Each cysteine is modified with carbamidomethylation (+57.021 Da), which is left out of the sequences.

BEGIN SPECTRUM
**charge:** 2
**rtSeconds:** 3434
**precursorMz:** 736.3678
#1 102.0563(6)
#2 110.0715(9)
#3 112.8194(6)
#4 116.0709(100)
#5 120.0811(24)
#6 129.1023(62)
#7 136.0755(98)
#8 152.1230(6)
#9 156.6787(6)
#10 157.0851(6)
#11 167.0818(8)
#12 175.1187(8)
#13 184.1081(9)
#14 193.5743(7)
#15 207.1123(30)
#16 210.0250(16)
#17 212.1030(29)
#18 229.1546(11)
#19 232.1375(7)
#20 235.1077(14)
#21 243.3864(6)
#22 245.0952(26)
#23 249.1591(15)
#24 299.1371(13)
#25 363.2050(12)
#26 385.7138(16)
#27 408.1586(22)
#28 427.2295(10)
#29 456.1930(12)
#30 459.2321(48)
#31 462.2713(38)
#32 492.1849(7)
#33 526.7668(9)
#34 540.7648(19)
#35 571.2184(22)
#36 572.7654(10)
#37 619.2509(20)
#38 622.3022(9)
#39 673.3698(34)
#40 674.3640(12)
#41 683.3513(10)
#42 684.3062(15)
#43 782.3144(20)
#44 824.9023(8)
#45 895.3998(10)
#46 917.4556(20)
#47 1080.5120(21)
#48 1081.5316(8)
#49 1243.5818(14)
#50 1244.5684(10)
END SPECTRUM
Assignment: SFKVPNPM(+15.99)YYIP - firm, 99%
Mods: oxidation on M8
Precursor mass error: -0.5 ppm
Share of listed intensity explained: 71%
Bond coverage: 9 of 11
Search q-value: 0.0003
Precursor neutral mass: 1470.721 Da
Order not fixed by the main ion series: S1-F2, P5-N6
Fragment ions:
y(1)	116.07
y(2)	229.15
b(2)	235.11
b(3)	363.21
b(4)	462.27
b(6)	673.37
b(7) 2+	385.71
b(8)	917.46
b(8) 2+	459.23
b(9)	1080.51
b(9) 2+	540.76
b(10)	1243.58
a(2)	207.11
internal PN-CO	184.11
internal PN	212.10
internal PM(+15.99)	245.10
internal PM(+15.99)Y	408.16
internal PNPM(+15.99)	456.19
internal PM(+15.99)YY	571.22
internal PNPM(+15.99)Y	619.25
internal PM(+15.99)YYI	684.31
internal PNPM(+15.99)YY	782.31
Imm-F	120.08
Imm-Y	136.08

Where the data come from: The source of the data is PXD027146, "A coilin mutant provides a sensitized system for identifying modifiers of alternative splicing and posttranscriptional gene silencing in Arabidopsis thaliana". The material is from Arabidopsis thaliana. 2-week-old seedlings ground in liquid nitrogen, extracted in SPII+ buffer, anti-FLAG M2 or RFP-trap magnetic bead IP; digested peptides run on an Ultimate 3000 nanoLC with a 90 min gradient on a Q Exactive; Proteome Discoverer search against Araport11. Experimental condition: strain: Col-0; material: seedlings; time: 2 weeks old. The peptides result from digestion with trypsin. Instrument used: Q Exactive. Fragmentation used: HCD.